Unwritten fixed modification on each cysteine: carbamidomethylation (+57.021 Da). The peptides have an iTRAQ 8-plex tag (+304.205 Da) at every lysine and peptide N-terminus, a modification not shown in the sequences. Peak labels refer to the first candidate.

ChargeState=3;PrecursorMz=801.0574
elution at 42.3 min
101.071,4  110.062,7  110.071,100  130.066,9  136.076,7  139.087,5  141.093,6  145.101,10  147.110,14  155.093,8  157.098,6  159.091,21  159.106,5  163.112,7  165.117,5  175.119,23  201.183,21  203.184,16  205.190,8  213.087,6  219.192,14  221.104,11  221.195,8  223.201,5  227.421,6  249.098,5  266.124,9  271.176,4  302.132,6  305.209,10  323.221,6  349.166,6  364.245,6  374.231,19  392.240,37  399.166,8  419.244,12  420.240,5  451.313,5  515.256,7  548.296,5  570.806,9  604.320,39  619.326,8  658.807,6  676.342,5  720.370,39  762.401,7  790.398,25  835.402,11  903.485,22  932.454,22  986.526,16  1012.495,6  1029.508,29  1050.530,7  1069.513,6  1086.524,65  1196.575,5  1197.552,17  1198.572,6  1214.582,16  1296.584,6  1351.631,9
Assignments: Imm-H (110.071), y10 (1086.524), y6 (720.370), b3 (604.320), b1 (392.240), y9 (1029.508), b4 (790.398), y1 (175.119), b5 (903.485), y8 (932.454), Imm-W (159.091), y11-NH3 (1197.552), b6-CH4SO (986.526), y11 (1214.582), y3 (419.244), y7 (835.402), internal-HQ (266.124), y12 (1351.631), y5 (619.326), internal-PDW (399.166), y9++ (515.256), b6 (1050.530), internal-TAE (302.132), y9-NH3 (1012.495), y10-NH3 (1069.513), internal-PD (213.087), a1 (364.245), y4 (548.296), y11-H2O (1196.575), Imm-Q (101.071), y2-NH3 (271.176)
Putative peptide: SPDWLM(ox)HQGPPDTAEMIR
How sure: 0.99
Mods: oxidation on M6; Mass error: -0.2 ppm; Backbone bonds with an ion: 15 of 17; Precursor neutral mass: 2400.150 Da; Order not shown by the fragments: P2-D3, M16-I17

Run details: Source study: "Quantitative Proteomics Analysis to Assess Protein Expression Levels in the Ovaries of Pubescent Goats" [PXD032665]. Sample species: Capra hircus. The digesting enzyme was trypsin. Run on Q Exactive HF.